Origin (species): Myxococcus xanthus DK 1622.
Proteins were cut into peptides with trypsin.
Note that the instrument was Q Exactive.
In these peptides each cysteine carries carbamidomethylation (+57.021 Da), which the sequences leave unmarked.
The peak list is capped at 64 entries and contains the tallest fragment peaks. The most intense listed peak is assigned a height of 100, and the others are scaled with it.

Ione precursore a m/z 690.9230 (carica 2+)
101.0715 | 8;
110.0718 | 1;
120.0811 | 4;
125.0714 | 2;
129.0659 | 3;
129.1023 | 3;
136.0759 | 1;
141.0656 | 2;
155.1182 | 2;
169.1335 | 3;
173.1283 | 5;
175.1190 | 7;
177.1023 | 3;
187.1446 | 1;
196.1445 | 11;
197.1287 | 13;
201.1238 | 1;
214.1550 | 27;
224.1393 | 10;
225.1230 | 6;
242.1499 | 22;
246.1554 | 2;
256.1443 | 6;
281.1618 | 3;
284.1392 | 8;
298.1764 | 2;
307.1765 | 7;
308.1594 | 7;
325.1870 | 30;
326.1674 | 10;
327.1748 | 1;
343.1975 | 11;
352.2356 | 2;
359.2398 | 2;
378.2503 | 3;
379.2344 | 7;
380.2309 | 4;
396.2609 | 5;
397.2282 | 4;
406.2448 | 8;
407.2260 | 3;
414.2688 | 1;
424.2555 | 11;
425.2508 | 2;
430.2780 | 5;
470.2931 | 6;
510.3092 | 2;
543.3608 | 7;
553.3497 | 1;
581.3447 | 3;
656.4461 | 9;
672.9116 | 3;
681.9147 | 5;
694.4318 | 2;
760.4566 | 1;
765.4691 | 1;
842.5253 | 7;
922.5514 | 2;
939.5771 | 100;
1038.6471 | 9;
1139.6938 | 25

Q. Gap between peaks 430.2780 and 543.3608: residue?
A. Gap of 113.0828 observed, consistent with residue mass 113.0841 for leucine or isoleucine (L/I).

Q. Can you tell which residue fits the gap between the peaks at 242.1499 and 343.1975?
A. The peaks are 101.0476 apart, matching threonine (T) with residue mass 101.0477.

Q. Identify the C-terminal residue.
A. Arginine (R).

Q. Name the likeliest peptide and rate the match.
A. QLTVPWLLALAR (prob. 99%)

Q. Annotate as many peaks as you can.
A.
- 101.0715: a1
- 169.1335: internal VP-CO
- 173.1283: internal TV-CO
- 175.1190: y1
- 197.1287: internal VP
- 201.1238: internal TV
- 214.1550: a2
- 224.1393: b2-H2O
- 225.1230: b2-NH3
- 242.1499: b2
- 246.1554: y2
- 256.1443: internal PW-CO
- 284.1392: internal PW
- 298.1764: internal TVP
- 325.1870: b3-H2O
- 326.1674: b3-NH3
- 343.1975: b3
- 359.2398: y3
- 424.2555: b4-H2O
- 430.2780: y4
- 470.2931: y8²⁺
- 510.3092: internal PWLL
- 543.3608: y5
- 581.3447: internal PWLLA
- 656.4461: y6
- 681.9147: p-H2O²⁺
- 694.4318: internal PWLLAL
- 842.5253: y7
- 922.5514: y8-NH3
- 939.5771: y8
- 1038.6471: y9
- 1139.6938: y10

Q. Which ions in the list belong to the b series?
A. b2 and b3.